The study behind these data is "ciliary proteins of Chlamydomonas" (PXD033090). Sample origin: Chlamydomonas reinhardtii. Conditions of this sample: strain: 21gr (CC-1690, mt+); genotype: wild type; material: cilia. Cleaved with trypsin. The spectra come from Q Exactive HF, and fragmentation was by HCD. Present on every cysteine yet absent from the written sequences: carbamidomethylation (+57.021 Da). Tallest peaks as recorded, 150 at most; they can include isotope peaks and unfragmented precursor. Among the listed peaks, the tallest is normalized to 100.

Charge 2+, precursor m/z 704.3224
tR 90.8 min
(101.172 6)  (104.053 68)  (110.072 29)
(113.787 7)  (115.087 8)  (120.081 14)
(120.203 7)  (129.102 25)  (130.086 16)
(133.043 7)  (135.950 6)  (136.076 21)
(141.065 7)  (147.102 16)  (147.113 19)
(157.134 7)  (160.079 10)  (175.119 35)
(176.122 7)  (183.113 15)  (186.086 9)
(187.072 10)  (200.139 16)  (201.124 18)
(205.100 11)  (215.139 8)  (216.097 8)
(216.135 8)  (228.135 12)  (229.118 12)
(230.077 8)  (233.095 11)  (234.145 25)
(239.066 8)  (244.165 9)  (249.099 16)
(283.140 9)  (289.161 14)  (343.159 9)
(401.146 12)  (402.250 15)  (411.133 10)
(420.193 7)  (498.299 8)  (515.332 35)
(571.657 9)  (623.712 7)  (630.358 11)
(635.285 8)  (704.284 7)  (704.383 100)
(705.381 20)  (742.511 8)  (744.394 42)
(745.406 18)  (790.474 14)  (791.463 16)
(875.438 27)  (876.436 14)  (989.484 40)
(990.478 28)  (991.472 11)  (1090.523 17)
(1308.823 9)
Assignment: ADMTNMNDLLNR - confident, 99%
Modified residues: none
Error: +1.4 ppm
Matched intensity: 35%
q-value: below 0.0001
From protein: Flagellar associated protein (CHLRE_12g518050v5, A0A2K3D3W4)
Position in protein: 550-561
Protein's organism: Chlamydomonas reinhardtii
Precursor neutral mass: 1406.630 Da
Fragment matches: immonium M at 104.053, y6 at 744.394, y8 at 989.484, y1 at 175.119, y4 at 515.332, y7 at 875.438, y9 at 1090.523, y3 at 402.250, y2 at 289.161, y7 13C at 876.436, b4-H2O at 401.146, y5 at 630.358, b2 at 187.072, int(NDL) at 343.159, y4-NH3 at 498.299, y1 13C at 176.122